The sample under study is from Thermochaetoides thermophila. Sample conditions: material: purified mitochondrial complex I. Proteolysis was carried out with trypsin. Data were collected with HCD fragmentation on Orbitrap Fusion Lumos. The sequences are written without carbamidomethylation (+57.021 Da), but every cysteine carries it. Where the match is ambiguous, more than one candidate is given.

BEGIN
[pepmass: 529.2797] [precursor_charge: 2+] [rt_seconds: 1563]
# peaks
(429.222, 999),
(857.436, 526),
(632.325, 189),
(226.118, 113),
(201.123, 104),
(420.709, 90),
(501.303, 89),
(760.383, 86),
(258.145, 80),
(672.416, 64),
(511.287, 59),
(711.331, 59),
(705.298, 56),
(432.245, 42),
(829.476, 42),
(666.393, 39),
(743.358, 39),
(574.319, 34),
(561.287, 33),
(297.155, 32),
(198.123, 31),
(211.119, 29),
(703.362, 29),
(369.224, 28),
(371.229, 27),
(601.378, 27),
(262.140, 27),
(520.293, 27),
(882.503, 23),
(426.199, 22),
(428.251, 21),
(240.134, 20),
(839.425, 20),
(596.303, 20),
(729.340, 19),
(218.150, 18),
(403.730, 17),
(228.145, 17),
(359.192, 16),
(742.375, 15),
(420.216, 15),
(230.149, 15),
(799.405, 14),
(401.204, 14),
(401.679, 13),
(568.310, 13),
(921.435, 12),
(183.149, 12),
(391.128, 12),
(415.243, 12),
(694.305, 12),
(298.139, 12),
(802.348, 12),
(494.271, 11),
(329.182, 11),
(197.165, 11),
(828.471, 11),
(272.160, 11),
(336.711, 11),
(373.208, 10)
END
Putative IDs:
- TVPQAEGLDK | 99%
Protein: Adenylate kinase (ADK1, G0RY15)
Location: 133-142
Organism: Chaetomium thermophilum
Residues the ladder does not order: T1-V2, G7-L8, D9-K10
Matched peaks: PQ-CO internal 198.123 | b2 201.123 | PQ internal 226.118 | y2 262.140 | PQA internal 297.155 | y8-H2O(2+) 420.216 | y8-NH3(2+) 420.709 | PQAE internal 426.199 | y8(2+) 429.222 | y4 432.245 | y5 561.287 | PQAEGL internal 596.303 | y6 632.325 | y7-H2O 742.375 | y7-NH3 743.358 | y7 760.383 | y8-H2O 839.425 | y8 857.436
Likely co-fragmented peptide: LKDHVASMEGGLEAK/3 at m/z 528.94, with y2 218.150 | b4 494.271 | y6 574.319 | y7 703.362 | y9 921.435